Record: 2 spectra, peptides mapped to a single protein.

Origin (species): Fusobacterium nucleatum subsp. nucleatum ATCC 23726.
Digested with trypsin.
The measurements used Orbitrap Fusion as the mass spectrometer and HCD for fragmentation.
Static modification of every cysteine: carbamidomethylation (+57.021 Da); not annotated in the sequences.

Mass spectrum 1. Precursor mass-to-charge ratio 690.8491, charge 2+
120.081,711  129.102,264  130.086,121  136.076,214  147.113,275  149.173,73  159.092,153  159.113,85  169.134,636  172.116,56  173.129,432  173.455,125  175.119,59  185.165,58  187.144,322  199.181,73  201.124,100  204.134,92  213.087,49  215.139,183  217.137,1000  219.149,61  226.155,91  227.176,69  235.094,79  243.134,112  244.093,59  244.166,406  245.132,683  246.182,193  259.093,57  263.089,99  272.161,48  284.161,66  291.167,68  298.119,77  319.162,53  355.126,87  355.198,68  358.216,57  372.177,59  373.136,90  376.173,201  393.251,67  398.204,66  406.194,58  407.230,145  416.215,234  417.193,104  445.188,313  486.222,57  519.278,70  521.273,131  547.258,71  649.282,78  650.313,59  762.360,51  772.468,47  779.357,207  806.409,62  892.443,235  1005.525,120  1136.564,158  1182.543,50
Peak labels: y1 +K 147.113, y2 +P 244.166, y3 +Y 407.230, y4 +N 521.273, y5 +E 650.313, y6 +E 779.357, y7 +L 892.443, y8 +L 1005.525, y9 +M 1136.564, b2 +IM 245.132, b3 +M 376.173, y1-H2O 129.102, y1-NH3 130.086, y2-H2O 226.155, a2 217.137, internal-EEN-H2O 355.126, internal-MLL 358.216, internal-LEE 372.177, internal-EEN 373.136, internal-LEEN 486.222, immonium Y 136.076
Hits:
1) IMMLLEENYPK, confident

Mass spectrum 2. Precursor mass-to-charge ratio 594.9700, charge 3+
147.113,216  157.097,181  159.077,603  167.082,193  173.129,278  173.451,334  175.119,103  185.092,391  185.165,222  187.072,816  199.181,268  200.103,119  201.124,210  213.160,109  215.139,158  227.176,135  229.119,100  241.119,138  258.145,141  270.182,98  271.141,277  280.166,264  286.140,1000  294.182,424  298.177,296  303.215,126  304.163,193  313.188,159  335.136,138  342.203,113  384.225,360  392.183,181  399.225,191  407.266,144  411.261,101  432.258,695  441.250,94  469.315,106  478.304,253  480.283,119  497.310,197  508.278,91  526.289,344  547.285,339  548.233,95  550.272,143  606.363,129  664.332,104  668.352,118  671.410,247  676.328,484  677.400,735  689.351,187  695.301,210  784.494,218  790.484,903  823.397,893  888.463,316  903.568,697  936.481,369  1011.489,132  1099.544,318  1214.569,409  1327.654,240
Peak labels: y1 +K 147.113, y2 +R 303.215, y3 +E 432.258, y4 +D 547.285, y5 +E 676.328, y6 +F 823.397, y7 +L 936.481, y8 +Y 1099.544, y8++ 550.272, y9 +D 1214.569, y10 +I 1327.654, y10++ 664.332, b2 +SA 159.077, internal-PSI-H2O 280.166, internal-PSI 298.177, internal-IID 342.203, internal-IDY 392.183, internal-PSII 411.261, internal-PSIID 526.289, internal-PSIIDY 689.351
Hits:
1) SAPSIIDYLFEDERK, confident
Probably mixed in: DAVIIAQALFK, 2+, precursor 594.85. Ions: b2 187.072, b3 286.140, y2 294.182, b4 399.225, y3 407.266, y4 478.304, y5 606.363, y6 677.400, y7 790.484, y8 903.568

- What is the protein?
  Histidine--tRNA ligase (hisS, Q8RGJ5).

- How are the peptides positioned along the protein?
  SAPSIIDYLFEDERK (220-234), IMMLLEENYPK (311-321).

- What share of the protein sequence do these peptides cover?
  6% of the protein: 26 of 413 residues.